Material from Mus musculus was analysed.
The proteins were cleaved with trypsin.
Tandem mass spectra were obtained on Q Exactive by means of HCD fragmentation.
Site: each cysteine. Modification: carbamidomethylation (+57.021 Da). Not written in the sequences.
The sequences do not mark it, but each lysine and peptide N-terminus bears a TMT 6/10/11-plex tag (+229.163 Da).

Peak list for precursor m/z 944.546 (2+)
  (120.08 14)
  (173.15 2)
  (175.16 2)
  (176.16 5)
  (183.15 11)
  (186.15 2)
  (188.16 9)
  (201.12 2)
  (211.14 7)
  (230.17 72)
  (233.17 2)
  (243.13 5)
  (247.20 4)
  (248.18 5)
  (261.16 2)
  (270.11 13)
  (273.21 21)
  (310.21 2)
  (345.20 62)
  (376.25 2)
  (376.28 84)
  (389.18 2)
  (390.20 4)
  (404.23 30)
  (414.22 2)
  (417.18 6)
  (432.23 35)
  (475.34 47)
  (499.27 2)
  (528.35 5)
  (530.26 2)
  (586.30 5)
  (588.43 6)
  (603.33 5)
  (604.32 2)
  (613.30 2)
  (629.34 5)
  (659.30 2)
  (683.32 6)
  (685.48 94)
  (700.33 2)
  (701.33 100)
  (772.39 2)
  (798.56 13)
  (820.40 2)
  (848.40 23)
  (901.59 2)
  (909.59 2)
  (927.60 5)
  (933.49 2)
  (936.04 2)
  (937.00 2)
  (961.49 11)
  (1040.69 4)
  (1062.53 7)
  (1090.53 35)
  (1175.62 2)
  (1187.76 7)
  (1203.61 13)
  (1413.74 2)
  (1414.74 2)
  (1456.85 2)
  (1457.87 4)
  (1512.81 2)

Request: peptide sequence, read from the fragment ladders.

A precursor at m/z 944.546 with charge 2+ means a neutral mass of 1887.077 Da.

y ions in order from the C-terminus, measured from water plus a proton (19.018):
y1 376.28: +357.26 = K(+229.16)
y2 475.34: +99.06 = V
y3 588.43: +113.09 = L/I
y4 685.48: +97.05 = P
y5 798.56: +113.08 = L/I
y6 927.60: +129.04 = E
y7 1040.69: +113.09 = L/I
y8 1187.76: +147.07 = F
What remains between the final y ion and the whole peptide (MH+)? 700.32 = a stretch of undetermined residues

The b-ion series, read from the N-terminus, with a start of 1.007 (one proton):
b1 345.20: +344.19 = D with the terminal +229.16
b2 432.23: +87.03 = S
b4 586.30: +154.07 = a mass that would fit G + P
b5 701.33: +115.03 = D
b6 848.40: +147.07 = F
b7 961.49: +113.09 = L/I
b8 1090.53: +129.04 = E
b9 1203.61: +113.08 = L/I
b11 1413.74: +210.13 = a mass that would fit L/I + P
b12 1512.81: +99.07 = V
The whole peptide (MH+ - H2O) lies 357.26 above the last b ion, matching K(+229.16)

The steps fix DS<154.07>DFLELPLVK, where a mass stands for residues that they leave open. L stands for leucine or isoleucine, which have the same mass.

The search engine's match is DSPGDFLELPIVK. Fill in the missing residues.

PG accounts for the 154.07 gap (calc. 154.074).
The peptide's calculated mass is 1887.076 Da.

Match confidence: confident, 99%
Marked peaks: immonium F (120.08), int. LP-CO (183.15), int. LP (211.14), tag ion (230.17), int. FL-CO (233.17), int. LE (243.13), int. FL (261.16), int. PGD (270.11), int. PIV (310.21), b1 (345.20), y1 (376.28), int. FLE (390.20), a2 (404.23), b2-H2O (414.22), int. PGDF (417.18), b2 (432.23), y2 (475.34), int. PGDFL (530.26), b4 (586.30), y3 (588.43), int. PGDFLE (659.30), b5-H2O (683.32), y4 (685.48), b5 (701.33), y5 (798.56), a6 (820.40), b6 (848.40), y6-H2O (909.59), y6 (927.60), a7 (933.49), b7 (961.49), y7 (1040.69), a8 (1062.53), b8 (1090.53), a9 (1175.62), y8 (1187.76), b9 (1203.61), b11 (1413.74), b11 13C (1414.74), b12 (1512.81)